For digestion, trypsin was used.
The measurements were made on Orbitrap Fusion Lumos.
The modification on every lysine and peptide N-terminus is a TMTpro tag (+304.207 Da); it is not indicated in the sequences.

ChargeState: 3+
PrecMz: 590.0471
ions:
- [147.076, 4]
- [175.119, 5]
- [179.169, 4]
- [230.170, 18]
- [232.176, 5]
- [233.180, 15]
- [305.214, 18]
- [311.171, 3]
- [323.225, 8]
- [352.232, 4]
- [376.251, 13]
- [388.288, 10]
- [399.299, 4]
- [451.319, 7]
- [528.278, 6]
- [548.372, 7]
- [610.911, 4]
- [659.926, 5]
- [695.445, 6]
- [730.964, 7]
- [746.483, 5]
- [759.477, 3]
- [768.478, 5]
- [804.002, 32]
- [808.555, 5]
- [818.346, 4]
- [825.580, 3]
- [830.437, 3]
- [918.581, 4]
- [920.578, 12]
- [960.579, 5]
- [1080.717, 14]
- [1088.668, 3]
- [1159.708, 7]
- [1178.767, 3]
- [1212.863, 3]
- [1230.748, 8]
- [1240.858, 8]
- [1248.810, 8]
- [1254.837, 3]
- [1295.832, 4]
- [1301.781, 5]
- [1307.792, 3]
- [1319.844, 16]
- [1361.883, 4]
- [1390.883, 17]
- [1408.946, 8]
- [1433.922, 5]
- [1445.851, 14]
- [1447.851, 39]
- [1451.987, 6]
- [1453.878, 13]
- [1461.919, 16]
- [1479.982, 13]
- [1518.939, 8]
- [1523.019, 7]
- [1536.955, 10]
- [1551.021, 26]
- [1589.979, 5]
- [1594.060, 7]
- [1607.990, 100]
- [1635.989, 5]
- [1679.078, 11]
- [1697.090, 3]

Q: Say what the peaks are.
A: 147.076 (y2 +GA), 528.278 (y7), 960.579 (y8 +K), 376.251 (b1 +A), 808.555 (b2 +K), 1240.858 (b3 +K), 1408.946 (b5 +PA), 1479.982 (b6 +A), 1551.021 (b7 +A), 1679.078 (b9 +AG), 1212.863 (a3), 1451.987 (a6), 1523.019 (a7), 305.214 (tag ion)

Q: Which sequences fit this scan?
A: AKKPAAAAGA
Probability correct: 0.99
Other candidates: n/a

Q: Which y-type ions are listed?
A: y2, y7 and y8.

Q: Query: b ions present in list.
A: b1, b2, b3, b5, b6, b7 and b9.

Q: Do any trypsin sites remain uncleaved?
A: 1, located after K2.

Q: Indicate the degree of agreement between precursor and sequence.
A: Error +0.4 ppm vs. calculated m/z 590.0469.